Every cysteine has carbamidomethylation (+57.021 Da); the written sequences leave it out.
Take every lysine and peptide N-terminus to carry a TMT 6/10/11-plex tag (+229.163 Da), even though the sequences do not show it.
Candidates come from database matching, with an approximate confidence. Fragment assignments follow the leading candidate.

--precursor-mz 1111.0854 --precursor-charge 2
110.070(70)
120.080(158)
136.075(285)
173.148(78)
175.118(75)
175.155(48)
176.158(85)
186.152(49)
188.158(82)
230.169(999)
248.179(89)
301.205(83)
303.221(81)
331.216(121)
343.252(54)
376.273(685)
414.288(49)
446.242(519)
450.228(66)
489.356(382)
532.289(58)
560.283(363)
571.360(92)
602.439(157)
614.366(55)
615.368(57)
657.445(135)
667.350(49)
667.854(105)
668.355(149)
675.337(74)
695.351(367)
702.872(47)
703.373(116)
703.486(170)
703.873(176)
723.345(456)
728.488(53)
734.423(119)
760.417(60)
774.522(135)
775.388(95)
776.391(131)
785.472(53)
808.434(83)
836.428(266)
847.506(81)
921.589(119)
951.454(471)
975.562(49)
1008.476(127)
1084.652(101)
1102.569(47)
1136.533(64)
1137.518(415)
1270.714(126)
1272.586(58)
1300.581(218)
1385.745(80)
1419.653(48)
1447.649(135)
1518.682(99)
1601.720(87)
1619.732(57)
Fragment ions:
| m/z | ion |
|---|---|
| 376.273 | y1 +K |
| 489.356 | y2 +I |
| 602.439 | y3 +I |
| 703.486 | y4 +T |
| 774.522 | y5 +A |
| 921.589 | y6 +F |
| 1084.652 | y7 +Y |
| 1270.714 | y9 +GE |
| 1385.745 | y10 +N(+0.98) |
| 331.216 | b1 +T |
| 446.242 | b2 +D |
| 560.283 | b3 +N |
| 723.345 | b4 +Y |
| 836.428 | b5 +I |
| 951.454 | b6 +N(+0.98) |
| 1008.476 | b7 +G |
| 1137.518 | b8 +E |
| 1300.581 | b9 +Y |
| 1447.649 | b10 +F |
| 1518.682 | b11 +A |
| 1619.732 | b12 +T |
| 1601.720 | b12-H2O |
| 303.221 | a1 |
| 532.289 | a3 |
| 695.351 | a4 |
| 808.434 | a5 |
| 1272.586 | a9 |
| 1419.653 | a10 |
| 1102.569 | p-NH3++ |
| 120.080 | Imm-F |
| 136.075 | Imm-Y |
| 230.169 | cleaved tag |
Match: TDNYIN(+0.98)GEYFATIIK [99%]
Modifications: deamidation on N6
Calculated mass: 2220.1720 Da
Precursor error: -7.1 ppm
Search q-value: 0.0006
Stretches of unproven order: none

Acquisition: Protease: trypsin. Fragmentation mode: HCD.